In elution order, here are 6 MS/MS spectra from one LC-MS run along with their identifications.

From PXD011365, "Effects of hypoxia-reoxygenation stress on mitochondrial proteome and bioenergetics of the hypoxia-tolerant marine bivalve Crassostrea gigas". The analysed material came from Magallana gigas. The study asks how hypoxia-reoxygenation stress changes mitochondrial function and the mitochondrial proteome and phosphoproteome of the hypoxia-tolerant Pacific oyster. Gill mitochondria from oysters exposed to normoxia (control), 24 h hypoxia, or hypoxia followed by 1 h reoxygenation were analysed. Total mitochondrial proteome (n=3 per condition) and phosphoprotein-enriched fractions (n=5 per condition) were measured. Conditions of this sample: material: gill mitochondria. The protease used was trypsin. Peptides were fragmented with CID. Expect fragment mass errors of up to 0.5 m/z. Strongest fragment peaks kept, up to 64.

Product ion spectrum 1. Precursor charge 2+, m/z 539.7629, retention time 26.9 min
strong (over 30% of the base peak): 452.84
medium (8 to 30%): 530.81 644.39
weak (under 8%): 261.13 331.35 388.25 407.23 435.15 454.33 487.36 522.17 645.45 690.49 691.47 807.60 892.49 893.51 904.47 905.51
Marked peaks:
  331.35 y3 +VGR
  644.39 y6 +PTD
  807.60 y7 +Y
  452.84 y8^2 +P
  435.15 b4
  530.81 precursor-H2O^2
  645.45 y6 13C
Sequences that fit:
#1 SSPYPTDVGR (99%)
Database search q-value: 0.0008 | Stretches of unproven order: P5-D7, V8-R10

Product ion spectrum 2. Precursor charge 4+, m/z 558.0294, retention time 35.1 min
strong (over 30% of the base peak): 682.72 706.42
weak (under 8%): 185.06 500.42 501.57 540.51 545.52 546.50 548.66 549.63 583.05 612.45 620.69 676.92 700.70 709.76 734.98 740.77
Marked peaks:
  620.69 y15^3
  682.72 y17^3 +GE
  706.42 y18^3 or b12^2
Sequences that fit:
#1 LAGELHQEQENYKNAESLR (90%)
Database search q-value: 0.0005 | Stretches of unproven order: L1-A2, G3-E4, L5-R19

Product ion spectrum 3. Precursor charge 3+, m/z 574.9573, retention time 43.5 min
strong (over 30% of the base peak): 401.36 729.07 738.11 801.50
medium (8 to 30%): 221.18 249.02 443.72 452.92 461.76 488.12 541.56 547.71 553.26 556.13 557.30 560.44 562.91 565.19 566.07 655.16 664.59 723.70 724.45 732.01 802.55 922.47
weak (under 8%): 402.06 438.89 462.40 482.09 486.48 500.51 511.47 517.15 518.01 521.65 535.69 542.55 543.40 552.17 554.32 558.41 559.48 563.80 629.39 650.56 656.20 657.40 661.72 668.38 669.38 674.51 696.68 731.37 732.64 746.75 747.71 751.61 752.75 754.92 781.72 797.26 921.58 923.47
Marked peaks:
  801.50 y7
  401.36 y7^2
  500.51 y9^2 +PT
  664.59 y12^2 +GRD
  738.11 y13^2 +M[Oxidation]
  541.56 y14^3 +F
  249.02 b2 +TF
  724.45 b6
  922.47 b8 +PT
  461.76 b8^2
  557.30 y5-H2O
  729.07 y13-H2O^2
  452.92 b8-H2O^2
  221.18 a2
  802.55 y7 13C
  923.47 b8 13C
Sequences that fit:
#1 TFM[Oxidation]GRDPTPEPFLAK (99%)
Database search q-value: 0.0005 | Stretches of unproven order: G4-D6, P7-T8, P9-K15

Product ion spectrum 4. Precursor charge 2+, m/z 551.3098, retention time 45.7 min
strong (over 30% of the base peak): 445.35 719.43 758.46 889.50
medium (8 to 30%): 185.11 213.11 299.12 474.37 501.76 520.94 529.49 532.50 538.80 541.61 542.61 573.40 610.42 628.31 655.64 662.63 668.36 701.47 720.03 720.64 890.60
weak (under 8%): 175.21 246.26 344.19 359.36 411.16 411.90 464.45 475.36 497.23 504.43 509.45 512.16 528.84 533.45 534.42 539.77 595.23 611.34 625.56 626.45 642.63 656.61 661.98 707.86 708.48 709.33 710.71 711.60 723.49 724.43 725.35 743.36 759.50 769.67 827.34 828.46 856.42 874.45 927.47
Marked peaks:
  175.21 y1 +R
  246.26 y2 +A
  359.36 y3 +L
  474.37 y4 +D
  573.40 y5 +V
  701.47 y6 +Q
  758.46 y7 +G
  889.50 y8 +M
  445.35 y8^2
  501.76 y9^2 +L
  213.11 b2 +VL
  344.19 b3 +M
  628.31 b6 +GQV
  743.36 b7 +D
  856.42 b8 +L
  927.47 b9 +A
  610.42 b6-H2O
  725.35 b7-H2O
  185.11 a2
  542.61 precursor-H2O^2
  475.36 y4 13C
  759.50 y7 13C
  890.60 y8 13C
Sequences that fit:
#1 VLMGQVDLAR (99%)
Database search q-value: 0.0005 | Stretches of unproven order: none

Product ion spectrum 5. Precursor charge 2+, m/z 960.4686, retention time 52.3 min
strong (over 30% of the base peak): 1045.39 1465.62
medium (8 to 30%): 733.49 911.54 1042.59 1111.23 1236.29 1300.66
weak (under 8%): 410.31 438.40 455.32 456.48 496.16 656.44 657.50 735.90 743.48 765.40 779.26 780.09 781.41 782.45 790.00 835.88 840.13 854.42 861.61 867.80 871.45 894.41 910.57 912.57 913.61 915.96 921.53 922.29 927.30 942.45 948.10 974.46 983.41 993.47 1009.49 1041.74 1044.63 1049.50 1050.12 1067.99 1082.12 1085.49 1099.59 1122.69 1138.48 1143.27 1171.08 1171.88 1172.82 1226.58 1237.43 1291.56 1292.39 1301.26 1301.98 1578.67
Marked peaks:
  1009.49 y9
  1138.48 y10 +E
  1465.62 y13 +PMV
  733.49 y13^2
  790.00 y14^2 +L
  455.32 b5
  911.54 b9
  1226.58 b12 +PAM[Oxidation]
  438.40 b5-NH3
Sequences that fit:
#1 GGNILPMVEPAM[Oxidation]TTTESR (85%)
#2 anything else (15%)
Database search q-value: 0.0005 | Stretches of unproven order: G1-I4, P6-V8, P10-M12, T13-R18

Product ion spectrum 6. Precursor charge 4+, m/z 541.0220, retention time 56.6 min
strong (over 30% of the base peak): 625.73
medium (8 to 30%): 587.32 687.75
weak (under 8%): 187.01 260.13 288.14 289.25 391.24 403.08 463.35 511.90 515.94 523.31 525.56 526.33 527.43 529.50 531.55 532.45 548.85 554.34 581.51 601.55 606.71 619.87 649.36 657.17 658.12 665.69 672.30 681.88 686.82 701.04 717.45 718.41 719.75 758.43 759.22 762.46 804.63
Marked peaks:
  391.24 y3 +PFK
  717.45 y5 +YY
  665.69 y10^2
  587.32 y14^3
  625.73 y15^3 +D
  687.75 y16^3 +W
  288.14 b2 +TW
  260.13 a2
  718.41 y5 13C
Sequences that fit:
#1 TWDDKSVQKDIQYYPFK (99%)
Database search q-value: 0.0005 | Stretches of unproven order: D4-V7, Q8-Q12, P15-K17